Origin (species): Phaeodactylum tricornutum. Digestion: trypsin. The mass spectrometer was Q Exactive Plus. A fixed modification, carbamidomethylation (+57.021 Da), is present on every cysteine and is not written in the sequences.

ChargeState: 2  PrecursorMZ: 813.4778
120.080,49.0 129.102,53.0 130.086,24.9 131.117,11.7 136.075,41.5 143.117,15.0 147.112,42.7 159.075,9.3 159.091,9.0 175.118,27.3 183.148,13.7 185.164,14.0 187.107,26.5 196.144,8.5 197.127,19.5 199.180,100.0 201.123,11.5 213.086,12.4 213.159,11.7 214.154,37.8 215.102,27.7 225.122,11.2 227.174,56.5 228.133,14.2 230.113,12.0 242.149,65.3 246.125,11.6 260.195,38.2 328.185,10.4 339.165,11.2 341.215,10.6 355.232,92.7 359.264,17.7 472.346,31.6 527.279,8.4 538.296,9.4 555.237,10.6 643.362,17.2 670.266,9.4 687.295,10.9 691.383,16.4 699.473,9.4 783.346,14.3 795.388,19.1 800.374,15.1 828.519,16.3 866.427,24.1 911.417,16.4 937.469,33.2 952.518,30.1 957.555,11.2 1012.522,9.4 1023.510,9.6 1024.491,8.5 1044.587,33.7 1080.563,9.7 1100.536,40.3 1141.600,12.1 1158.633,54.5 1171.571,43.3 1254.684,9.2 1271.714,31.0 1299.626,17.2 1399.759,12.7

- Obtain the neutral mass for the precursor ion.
  It is 1624.941 Da, since (m/z − 1.00728) × 2 gives that value.

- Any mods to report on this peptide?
  Negative.

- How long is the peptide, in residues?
  The peptide is 14 residues long.

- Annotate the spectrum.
  y1-H2O at 129.102 | y1-NH3 at 130.086 | y1 at 147.112 | int. LV-CO at 185.164 | a2 at 199.180 | int. LV at 213.159 | int. IQ-CO at 214.154 | b2 at 227.174 | int. IN at 228.133 | int. IQ at 242.149 | y2 at 260.195 | int. NIL at 341.215 | b3 at 355.232 | y3 at 359.264 | y4 at 472.346 | y12-H2O++ at 691.383 | y6 at 699.473 | y7 at 828.519 | y8 at 957.555 | b9-H2O at 1023.510 | b9-NH3 at 1024.491 | y9 at 1044.587 | y10-NH3 at 1141.600 | y10 at 1158.633 | y11-NH3 at 1254.684 | y11 at 1271.714 | y12 at 1399.759

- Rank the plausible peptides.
  1) IIQINSEENILVIK (almost certain)

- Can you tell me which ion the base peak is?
  You are looking at a2 at m/z 199.180, which corresponds to the first 2 residues (II), charge 1+, minus CO.

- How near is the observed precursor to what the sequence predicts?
  Using the theoretical m/z of 813.4773, one obtains an error of +0.7 ppm.